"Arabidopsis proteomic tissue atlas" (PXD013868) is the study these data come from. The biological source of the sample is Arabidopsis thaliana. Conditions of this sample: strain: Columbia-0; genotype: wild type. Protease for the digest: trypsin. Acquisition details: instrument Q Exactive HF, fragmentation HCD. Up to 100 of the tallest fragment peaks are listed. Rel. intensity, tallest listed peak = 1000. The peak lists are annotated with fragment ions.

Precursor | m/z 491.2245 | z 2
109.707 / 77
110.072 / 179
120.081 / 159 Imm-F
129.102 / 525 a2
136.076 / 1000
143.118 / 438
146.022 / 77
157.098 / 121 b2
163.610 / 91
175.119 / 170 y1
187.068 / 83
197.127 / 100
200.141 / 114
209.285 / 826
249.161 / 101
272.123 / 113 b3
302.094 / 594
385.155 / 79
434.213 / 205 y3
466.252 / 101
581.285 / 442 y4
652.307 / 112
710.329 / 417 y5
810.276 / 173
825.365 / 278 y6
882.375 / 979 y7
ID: VGDEFGW(ox)R
Est. probability: 0.75
Other possibilities: none in contention